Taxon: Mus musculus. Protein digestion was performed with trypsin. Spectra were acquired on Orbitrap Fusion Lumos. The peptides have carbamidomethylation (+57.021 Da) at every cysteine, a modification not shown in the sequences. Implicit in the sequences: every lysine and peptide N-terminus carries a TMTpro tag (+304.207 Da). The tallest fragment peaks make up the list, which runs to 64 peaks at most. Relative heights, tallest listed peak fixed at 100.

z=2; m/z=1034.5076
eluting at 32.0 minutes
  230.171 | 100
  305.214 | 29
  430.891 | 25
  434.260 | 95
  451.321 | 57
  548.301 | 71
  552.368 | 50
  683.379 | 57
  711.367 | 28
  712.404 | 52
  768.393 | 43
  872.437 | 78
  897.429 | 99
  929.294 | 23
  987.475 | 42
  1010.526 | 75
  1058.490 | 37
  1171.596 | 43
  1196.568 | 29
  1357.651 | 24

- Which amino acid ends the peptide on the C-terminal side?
  Lysine (K)

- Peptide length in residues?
  Peptide length = 12 residues.

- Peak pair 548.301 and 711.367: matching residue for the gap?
  The spacing comes out at 163.066. That corresponds to tyrosine (Y), residue mass 163.063.

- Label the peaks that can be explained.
  451.321 y1
552.368 y2
712.404 y3
872.437 y4
987.475 y5
1058.490 y6
1171.596 y7
1357.651 y9
434.260 b1
548.301 b2
711.367 b3
768.393 b4
897.429 b5
1010.526 b6
1196.568 b8
683.379 a3

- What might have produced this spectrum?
  ENYGELADCCTK (prob. 99%)